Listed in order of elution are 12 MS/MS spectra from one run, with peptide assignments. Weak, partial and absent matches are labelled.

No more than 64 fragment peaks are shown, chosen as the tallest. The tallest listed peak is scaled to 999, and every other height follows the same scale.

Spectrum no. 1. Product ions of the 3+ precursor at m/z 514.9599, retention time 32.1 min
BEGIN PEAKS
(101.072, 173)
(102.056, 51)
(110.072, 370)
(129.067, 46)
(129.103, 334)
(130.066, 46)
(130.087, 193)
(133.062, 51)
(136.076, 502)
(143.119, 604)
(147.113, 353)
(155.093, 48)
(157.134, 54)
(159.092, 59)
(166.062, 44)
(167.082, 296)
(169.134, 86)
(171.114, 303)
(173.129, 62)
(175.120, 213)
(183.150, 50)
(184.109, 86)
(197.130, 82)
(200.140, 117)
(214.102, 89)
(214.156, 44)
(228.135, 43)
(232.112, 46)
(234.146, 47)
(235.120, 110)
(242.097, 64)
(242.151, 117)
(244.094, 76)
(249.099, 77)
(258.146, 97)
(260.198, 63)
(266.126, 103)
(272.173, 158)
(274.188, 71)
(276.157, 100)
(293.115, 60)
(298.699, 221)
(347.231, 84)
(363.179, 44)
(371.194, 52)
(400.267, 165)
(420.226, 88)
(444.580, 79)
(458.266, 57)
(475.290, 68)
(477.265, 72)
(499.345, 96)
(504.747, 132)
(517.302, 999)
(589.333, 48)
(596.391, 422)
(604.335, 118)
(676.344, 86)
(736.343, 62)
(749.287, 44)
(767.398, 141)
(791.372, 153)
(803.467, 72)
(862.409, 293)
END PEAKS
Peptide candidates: {"LPHQINQDPVKPR via the M+1 peak": 0.80, "something else": 0.20}
Peak annotations: y1+ = 175.120, y2+ = 272.173, y3+ = 400.267, y5+ = 596.391, y5++ = 298.699, y8++ = 477.265, y11+++ = 444.580, a2+ = 183.150, imm(Q) = 101.072, imm(H) = 110.072

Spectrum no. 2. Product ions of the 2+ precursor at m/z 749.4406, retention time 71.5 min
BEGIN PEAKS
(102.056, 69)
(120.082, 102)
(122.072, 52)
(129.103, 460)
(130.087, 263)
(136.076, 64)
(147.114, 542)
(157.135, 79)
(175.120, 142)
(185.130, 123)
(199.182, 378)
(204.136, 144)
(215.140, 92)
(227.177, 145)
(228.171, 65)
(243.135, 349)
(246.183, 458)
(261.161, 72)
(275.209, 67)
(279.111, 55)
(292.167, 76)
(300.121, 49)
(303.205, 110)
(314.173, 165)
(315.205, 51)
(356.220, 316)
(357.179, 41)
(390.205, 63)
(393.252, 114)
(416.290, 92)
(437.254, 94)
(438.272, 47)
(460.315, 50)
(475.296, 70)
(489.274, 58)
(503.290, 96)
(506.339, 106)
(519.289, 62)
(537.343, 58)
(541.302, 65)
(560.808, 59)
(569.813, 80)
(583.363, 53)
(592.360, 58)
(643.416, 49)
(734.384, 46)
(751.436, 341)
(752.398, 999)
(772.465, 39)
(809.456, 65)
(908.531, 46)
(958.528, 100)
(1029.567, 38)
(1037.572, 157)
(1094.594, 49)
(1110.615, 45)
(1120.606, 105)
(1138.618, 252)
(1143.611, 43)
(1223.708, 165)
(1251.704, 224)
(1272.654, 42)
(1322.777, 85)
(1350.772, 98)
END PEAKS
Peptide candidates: {"IAEIRPEVETIVK via the M+1 peak": 0.99}
Peak annotations: y1+ = 147.114, y2+ = 246.183, y4+ = 460.315, y10++ = 592.360, b2+ = 185.130, b3+ = 314.173, b5+ = 583.363, b7+ = 809.456, b8+ = 908.531, b9+ = 1037.572, b9++ = 519.289, b10+ = 1138.618, b10++ = 569.813, b11+ = 1251.704, b12+ = 1350.772, y1-H2O+ = 129.103, y1-NH3+ = 130.087, y2-H2O+ = 228.171, b10-H2O+ = 1120.606, b10-H2O++ = 560.808, a2+ = 157.135, a11+ = 1223.708, a12+ = 1322.777, imm(E) = 102.056

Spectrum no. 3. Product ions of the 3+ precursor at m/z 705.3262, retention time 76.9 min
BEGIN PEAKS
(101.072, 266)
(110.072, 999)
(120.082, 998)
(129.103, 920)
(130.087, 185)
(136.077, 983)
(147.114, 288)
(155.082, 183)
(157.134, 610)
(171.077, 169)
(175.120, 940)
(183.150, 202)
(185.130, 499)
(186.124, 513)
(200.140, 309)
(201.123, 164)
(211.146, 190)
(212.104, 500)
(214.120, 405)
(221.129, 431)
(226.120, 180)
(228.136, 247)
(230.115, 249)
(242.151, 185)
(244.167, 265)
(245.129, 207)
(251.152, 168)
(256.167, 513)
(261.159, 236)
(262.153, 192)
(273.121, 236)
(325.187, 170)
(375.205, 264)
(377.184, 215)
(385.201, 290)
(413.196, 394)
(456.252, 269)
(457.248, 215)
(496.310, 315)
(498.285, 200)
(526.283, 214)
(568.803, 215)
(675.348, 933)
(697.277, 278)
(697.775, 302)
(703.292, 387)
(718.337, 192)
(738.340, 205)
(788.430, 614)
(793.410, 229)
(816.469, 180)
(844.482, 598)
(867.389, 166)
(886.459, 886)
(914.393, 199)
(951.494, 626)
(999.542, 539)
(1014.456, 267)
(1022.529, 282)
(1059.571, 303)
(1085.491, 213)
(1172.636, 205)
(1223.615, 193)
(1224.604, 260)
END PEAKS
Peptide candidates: {"DTKEDNPNIAFEFNSENK via the M+2 peak": 0.90}
Peak annotations: y1+ = 147.114, y2+ = 261.159, y6+ = 738.340, y7+ = 867.389, y8+ = 1014.456, y9+ = 1085.491, b6+ = 703.292, b8+ = 914.393, y1-H2O+ = 129.103, y1-NH3+ = 130.087, y4-H2O++ = 230.115, imm(F) = 120.082

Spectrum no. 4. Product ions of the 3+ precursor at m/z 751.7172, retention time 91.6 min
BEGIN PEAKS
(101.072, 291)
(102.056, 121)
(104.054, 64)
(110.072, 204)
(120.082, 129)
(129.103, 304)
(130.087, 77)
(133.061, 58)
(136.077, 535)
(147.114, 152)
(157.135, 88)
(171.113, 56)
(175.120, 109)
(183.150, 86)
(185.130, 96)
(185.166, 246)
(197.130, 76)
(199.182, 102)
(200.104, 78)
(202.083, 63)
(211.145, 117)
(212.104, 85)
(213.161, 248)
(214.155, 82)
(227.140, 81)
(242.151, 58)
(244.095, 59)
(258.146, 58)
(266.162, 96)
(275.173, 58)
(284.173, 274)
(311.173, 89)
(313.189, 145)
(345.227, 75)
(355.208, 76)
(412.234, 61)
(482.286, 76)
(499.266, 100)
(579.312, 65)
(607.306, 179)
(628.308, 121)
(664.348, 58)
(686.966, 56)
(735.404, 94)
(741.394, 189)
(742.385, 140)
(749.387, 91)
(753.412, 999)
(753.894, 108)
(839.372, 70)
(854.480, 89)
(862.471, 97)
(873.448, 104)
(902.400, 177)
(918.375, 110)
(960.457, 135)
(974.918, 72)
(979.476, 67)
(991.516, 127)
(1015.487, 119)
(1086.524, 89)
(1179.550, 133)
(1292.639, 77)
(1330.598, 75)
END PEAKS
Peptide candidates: {"KFSELSGIEYDQLLESHQK via the M+2 peak": 0.98}
Peak annotations: y1+ = 147.114, y2+ = 275.173, y3+ = 412.234, y4+ = 499.266, y5+ = 628.308, y6+ = 741.394, y7+ = 854.480, b7+ = 749.387, b8+ = 862.471, b9+ = 991.516, y1-H2O+ = 129.103, y1-NH3+ = 130.087, y2-NH3+ = 258.146, y17-H2O++ = 979.476, imm(Q) = 101.072, imm(E) = 102.056, imm(H) = 110.072, imm(F) = 120.082, imm(Y) = 136.077

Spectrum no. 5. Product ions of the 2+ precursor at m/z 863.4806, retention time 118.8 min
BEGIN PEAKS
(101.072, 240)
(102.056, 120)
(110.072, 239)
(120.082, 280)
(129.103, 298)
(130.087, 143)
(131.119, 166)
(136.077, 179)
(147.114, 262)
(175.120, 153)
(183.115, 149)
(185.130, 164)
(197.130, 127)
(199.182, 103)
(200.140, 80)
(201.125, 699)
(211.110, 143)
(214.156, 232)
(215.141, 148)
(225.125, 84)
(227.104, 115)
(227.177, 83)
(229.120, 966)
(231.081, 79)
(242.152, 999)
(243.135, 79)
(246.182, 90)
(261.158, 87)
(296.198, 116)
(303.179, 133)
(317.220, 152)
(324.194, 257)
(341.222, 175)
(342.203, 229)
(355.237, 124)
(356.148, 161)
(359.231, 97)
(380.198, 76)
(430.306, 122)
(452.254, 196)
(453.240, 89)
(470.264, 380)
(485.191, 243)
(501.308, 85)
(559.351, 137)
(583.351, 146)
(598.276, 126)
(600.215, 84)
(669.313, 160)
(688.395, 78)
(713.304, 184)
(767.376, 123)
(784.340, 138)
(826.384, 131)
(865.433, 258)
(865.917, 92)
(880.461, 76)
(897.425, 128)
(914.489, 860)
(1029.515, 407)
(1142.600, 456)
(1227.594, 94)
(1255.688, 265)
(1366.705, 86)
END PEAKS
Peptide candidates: {"EVIQILDPEEEIAVK via the M+1 peak": 0.99}
Peak annotations: y1+ = 147.114, y2+ = 246.182, y3+ = 317.220, y4+ = 430.306, y5+ = 559.351, y6+ = 688.395, y8+ = 914.489, y9+ = 1029.515, y10+ = 1142.600, y11+ = 1255.688, b2+ = 229.120, b3+ = 342.203, b4+ = 470.264, b5+ = 583.351, y1-H2O+ = 129.103, y1-NH3+ = 130.087, b2-H2O+ = 211.110, b3-H2O+ = 324.194, b4-H2O+ = 452.254, b4-NH3+ = 453.240, a1+ = 102.056, a2+ = 201.125, IA internal = 185.130, IL-CO internal = 199.182, IQ-CO internal = 214.156, EI-CO internal = 215.141, EI-H2O internal = 225.125, PE internal = 227.104, IL internal = 227.177, IQ internal = 242.152, EI internal = 243.135, VIQ internal = 341.222, IQI internal = 355.237, PEE internal = 356.148, PEEE internal = 485.191, PEEEI internal = 598.276, PEEEIA internal = 669.313, imm(Q) = 101.072

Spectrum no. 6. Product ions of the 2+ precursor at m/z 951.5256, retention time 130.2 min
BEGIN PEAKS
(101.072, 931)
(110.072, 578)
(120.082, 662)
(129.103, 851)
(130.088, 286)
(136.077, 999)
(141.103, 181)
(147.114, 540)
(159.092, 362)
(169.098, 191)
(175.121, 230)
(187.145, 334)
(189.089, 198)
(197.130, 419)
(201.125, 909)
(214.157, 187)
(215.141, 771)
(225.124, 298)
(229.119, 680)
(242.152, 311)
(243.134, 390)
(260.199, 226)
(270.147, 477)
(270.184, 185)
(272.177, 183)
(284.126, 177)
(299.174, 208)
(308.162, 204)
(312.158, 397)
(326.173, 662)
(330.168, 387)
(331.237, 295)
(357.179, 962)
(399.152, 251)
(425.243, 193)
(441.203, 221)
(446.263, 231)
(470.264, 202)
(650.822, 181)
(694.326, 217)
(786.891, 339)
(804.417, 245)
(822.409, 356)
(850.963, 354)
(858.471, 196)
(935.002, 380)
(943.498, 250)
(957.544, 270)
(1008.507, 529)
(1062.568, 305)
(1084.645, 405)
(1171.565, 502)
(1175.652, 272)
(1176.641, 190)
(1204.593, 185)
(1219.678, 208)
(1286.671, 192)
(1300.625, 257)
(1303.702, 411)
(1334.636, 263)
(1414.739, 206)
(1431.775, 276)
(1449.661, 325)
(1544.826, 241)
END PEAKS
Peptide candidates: {"DLQIQQLTDELSELKK via the M+1 peak": 0.90}
Peak annotations: y1+ = 147.114, y9+ = 1062.568, y10+ = 1175.652, y11+ = 1303.702, y12+ = 1431.775, b2+ = 229.119, b3+ = 357.179, b4+ = 470.264, y1-H2O+ = 129.103, y1-NH3+ = 130.088, y8-H2O+ = 943.498, y11-NH3+ = 1286.671, y12-NH3+ = 1414.739, a2+ = 201.125, LTD-H2O internal = 312.158, LTD internal = 330.168, imm(Q) = 101.072

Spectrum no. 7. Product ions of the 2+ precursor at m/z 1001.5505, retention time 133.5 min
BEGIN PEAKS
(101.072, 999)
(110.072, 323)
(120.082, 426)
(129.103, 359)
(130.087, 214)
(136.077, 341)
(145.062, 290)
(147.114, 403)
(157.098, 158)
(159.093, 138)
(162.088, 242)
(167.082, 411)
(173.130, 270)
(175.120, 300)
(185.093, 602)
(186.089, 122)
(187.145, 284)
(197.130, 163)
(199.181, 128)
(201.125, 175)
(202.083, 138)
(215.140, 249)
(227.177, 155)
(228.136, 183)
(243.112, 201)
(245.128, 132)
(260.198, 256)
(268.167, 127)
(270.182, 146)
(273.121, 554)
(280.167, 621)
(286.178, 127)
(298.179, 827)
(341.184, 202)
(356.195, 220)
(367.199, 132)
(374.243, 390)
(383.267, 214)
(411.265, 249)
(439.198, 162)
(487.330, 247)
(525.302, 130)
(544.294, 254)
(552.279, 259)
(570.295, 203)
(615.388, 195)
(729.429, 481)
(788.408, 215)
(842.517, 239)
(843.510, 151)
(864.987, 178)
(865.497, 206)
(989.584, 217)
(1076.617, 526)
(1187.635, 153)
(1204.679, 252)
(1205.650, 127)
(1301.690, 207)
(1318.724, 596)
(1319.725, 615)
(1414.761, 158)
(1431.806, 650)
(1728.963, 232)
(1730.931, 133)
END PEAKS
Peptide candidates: {"SGQPSIINQSFLNQLNLK via the M+1 peak": 0.99}
Peak annotations: y1+ = 147.114, y2+ = 260.198, y3+ = 374.243, y4+ = 487.330, y5+ = 615.388, y6+ = 729.429, y7+ = 842.517, y8+ = 989.584, y9+ = 1076.617, y10+ = 1204.679, y11+ = 1318.724, y12+ = 1431.806, y15+ = 1728.963, y15++ = 864.987, b2+ = 145.062, b3+ = 273.121, b6+ = 570.295, y1-H2O+ = 129.103, y1-NH3+ = 130.087, y11-NH3+ = 1301.690, b5-H2O+ = 439.198, b6-H2O+ = 552.279, a3+ = 245.128, PS-CO internal = 157.098, PS-H2O internal = 167.082, SI-CO internal = 173.130, PS internal = 185.093, GQ internal = 186.089, II-CO internal = 199.181, SI internal = 201.125, II internal = 227.177, IN internal = 228.136, NQ internal = 243.112, PSI-H2O internal = 280.167, PSI internal = 298.179, INQ internal = 356.195, PSII internal = 411.265, imm(Q) = 101.072, imm(F) = 120.082, y15++ 13C = 865.497, y11+ 13C = 1319.725

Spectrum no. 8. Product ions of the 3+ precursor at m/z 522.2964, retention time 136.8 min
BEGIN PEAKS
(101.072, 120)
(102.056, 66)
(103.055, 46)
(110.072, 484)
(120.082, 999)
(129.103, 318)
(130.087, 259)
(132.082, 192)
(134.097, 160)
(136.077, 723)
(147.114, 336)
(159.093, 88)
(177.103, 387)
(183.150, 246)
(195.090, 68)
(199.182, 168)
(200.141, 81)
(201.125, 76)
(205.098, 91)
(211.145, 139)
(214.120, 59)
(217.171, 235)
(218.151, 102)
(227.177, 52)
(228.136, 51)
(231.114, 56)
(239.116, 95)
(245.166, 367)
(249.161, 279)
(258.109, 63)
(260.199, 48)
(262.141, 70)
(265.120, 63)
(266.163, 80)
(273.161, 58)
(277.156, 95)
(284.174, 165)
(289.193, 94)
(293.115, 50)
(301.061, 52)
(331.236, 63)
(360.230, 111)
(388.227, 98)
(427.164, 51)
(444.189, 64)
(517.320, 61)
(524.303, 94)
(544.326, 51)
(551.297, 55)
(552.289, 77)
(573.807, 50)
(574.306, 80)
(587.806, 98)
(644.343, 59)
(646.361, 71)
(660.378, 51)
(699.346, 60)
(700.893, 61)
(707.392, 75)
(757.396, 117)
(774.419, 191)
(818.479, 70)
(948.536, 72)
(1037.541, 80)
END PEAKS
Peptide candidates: {"LYEPILQYFIHK via the M+1 peak": 0.80, "something else": 0.20}
Peak annotations: y1+ = 147.114, y2+ = 284.174, y4+ = 544.326, y5+ = 707.392, y7+ = 948.536, b2+ = 277.156, y1-H2O+ = 129.103, y1-NH3+ = 130.087, y2-H2O+ = 266.163, a2+ = 249.161, LQYF internal = 552.289, imm(Q) = 101.072, imm(E) = 102.056, imm(H) = 110.072, imm(F) = 120.082, imm(Y) = 136.077

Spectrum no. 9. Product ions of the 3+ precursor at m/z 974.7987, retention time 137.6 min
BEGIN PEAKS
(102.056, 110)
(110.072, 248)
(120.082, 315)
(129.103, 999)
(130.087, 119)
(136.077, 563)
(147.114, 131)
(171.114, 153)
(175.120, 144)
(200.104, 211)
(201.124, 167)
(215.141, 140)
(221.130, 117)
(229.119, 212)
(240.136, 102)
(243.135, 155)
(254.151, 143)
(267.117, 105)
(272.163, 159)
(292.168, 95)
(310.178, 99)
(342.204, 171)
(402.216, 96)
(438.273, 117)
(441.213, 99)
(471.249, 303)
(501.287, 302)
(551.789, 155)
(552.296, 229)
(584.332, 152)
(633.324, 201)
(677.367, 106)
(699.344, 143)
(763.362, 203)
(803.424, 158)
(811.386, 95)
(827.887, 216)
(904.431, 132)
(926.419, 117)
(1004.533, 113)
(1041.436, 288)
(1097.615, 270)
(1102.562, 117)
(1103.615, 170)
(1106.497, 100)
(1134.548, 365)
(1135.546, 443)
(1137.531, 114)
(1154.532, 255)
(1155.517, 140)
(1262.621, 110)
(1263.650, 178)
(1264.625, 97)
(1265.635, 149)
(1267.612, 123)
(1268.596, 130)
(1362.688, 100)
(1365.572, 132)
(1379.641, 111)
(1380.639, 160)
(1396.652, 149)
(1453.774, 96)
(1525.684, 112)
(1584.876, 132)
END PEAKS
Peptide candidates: {"KYIFGGHVAEYMEELLDDDEEKYK via the M+1 peak": 0.99}
Peak annotations: y1+ = 147.114, y2+ = 310.178, y3+ = 438.273, y6+ = 811.386, y7+ = 926.419, y8+ = 1041.436, y9+ = 1154.532, y10+ = 1267.612, y12+ = 1525.684, b2+ = 292.168, b7+ = 803.424, b7++ = 402.216, b10+ = 1102.562, b10++ = 551.789, b11+ = 1265.635, b11++ = 633.324, b13++ = 763.362, b14++ = 827.887, y1-H2O+ = 129.103, y1-NH3+ = 130.087, b12-NH3+ = 1379.641, LLD internal = 342.204, ELLD internal = 471.249, imm(E) = 102.056, imm(H) = 110.072, imm(F) = 120.082, imm(Y) = 136.077, b10++ 13C = 552.296, b12-NH3+ 13C = 1380.639

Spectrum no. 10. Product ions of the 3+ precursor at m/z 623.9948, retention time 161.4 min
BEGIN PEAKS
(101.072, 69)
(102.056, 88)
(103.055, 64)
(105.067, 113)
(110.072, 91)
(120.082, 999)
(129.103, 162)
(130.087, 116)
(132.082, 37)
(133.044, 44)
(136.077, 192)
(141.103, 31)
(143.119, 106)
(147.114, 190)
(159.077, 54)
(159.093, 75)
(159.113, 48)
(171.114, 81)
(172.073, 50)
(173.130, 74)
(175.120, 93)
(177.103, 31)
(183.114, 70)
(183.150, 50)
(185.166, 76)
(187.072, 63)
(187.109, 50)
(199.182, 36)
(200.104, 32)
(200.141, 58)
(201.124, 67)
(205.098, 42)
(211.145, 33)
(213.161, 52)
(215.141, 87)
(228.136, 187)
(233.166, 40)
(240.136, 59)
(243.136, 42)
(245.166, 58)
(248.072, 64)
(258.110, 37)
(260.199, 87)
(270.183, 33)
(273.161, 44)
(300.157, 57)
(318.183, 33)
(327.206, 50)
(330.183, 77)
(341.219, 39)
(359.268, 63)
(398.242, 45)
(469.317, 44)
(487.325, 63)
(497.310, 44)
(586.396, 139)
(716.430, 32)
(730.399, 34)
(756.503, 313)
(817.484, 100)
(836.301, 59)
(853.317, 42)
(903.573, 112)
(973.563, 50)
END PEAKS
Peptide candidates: {"SC(cam)TEGFGNLFGIVQVIK via the M+1 peak": 0.99}
Peak annotations: y1+ = 147.114, y2+ = 260.199, y3+ = 359.268, y4+ = 487.325, y5+ = 586.396, y7+ = 756.503, y8+ = 903.573, b2+ = 248.072, b8+ = 853.317, y1-H2O+ = 129.103, y1-NH3+ = 130.087, y4-H2O+ = 469.317, b8-NH3+ = 836.301, GI-CO internal = 143.119, EG-CO internal = 159.077, GI internal = 171.114, GN internal = 172.073, GF-CO internal = 177.103, IV-CO internal = 185.166, EG internal = 187.072, NL-CO internal = 200.141, GF internal = 205.098, IV internal = 213.161, NL internal = 228.136, GIV internal = 270.183, LFG internal = 318.183, VQV internal = 327.206, IVQ internal = 341.219, GIVQ internal = 398.242, imm(Q) = 101.072, imm(E) = 102.056, imm(F) = 120.082, imm(C(cam)) = 133.044

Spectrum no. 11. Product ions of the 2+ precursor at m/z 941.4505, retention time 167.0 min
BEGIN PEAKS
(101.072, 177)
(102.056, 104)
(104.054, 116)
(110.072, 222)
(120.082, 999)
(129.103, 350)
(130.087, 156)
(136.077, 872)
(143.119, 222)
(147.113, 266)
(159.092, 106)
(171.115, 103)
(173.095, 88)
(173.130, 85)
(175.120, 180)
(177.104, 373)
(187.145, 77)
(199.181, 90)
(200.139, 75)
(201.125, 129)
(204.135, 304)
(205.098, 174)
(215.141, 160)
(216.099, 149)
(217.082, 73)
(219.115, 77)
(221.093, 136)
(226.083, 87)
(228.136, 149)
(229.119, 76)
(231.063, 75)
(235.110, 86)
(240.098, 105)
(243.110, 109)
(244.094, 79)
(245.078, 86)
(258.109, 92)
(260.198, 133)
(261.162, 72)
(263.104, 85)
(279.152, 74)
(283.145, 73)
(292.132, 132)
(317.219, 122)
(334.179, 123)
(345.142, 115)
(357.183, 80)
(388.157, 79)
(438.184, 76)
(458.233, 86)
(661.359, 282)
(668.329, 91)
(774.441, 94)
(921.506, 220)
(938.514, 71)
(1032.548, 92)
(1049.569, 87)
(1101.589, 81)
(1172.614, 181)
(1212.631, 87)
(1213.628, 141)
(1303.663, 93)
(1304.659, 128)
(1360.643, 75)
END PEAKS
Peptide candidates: {"GFDDSFYQFLSQEIGK via the M+1 peak": 0.99}
Peak annotations: y1+ = 147.113, y2+ = 204.135, y3+ = 317.219, y6+ = 661.359, y7+ = 774.441, y8+ = 921.506, y9+ = 1049.569, y10+ = 1212.631, b2+ = 205.098, y1-H2O+ = 129.103, y1-NH3+ = 130.087, y9-NH3+ = 1032.548, a2+ = 177.104, a3+ = 292.132, IG-CO internal = 143.119, IG internal = 171.115, LS-CO internal = 173.130, LS internal = 201.125, SQ internal = 216.099, DD internal = 231.063, SF internal = 235.110, QE-H2O internal = 240.098, QE internal = 258.109, FL internal = 261.162, FD internal = 263.104, SQE internal = 345.142, imm(Q) = 101.072, imm(E) = 102.056, imm(F) = 120.082, imm(Y) = 136.077, y10+ 13C = 1213.628

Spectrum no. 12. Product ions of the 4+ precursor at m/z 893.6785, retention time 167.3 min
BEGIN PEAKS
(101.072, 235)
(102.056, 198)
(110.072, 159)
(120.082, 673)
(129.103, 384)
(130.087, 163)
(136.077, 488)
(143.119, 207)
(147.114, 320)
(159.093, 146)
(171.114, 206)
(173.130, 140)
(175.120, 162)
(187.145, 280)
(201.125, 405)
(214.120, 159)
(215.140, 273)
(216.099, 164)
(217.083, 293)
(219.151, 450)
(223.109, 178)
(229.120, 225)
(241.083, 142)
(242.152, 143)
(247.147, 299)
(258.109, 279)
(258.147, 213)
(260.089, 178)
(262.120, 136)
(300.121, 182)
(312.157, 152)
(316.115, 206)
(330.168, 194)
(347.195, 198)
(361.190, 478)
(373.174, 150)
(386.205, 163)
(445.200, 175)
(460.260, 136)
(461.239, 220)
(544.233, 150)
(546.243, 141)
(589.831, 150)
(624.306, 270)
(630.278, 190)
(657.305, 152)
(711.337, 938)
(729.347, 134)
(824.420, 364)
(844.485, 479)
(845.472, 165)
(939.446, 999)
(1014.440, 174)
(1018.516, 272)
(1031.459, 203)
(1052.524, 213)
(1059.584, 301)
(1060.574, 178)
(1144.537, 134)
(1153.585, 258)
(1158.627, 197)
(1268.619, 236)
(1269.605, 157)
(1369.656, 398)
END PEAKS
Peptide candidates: {"VFNVNNNDNIDTIDSGLQEVTDTIDISYNAEK via the M+1 peak": 0.95}
Peak annotations: y1+ = 147.114, y3+ = 347.195, y4+ = 461.239, y5+ = 624.306, y6+ = 711.337, y7+ = 824.420, y8+ = 939.446, y9+ = 1052.524, y10+ = 1153.585, y11+ = 1268.619, y12+ = 1369.656, b2+ = 247.147, b3+ = 361.190, b4+ = 460.260, b9+ = 1031.459, b10+ = 1144.537, y1-H2O+ = 129.103, y1-NH3+ = 130.087, y2-H2O+ = 258.147, y3-NH3+ = 330.168, b9-NH3+ = 1014.440, a2+ = 219.151, GL-CO internal = 143.119, GL internal = 171.114, VT-CO internal = 173.130, TI-CO internal = 187.145, VT internal = 201.125, NV internal = 214.120, TI internal = 215.140, DT internal = 217.083, ID internal = 229.120, LQ internal = 242.152, QE internal = 258.109, DSG internal = 260.089, FN internal = 262.120, IDSG internal = 373.174, SGLQ internal = 386.205, DTID internal = 445.200, imm(Q) = 101.072, imm(E) = 102.056, imm(F) = 120.082, imm(Y) = 136.077

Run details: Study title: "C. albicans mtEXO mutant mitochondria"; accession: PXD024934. Sample source (organism): Candida albicans. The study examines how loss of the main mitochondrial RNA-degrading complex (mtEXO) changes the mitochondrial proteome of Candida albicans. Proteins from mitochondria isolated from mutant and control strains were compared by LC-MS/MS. Sample conditions: material: isolated mitochondria; extract: FASP trypsin digest. Enzymatic digestion was performed using trypsin. MS/MS on LTQ Orbitrap Elite, fragmentation by HCD.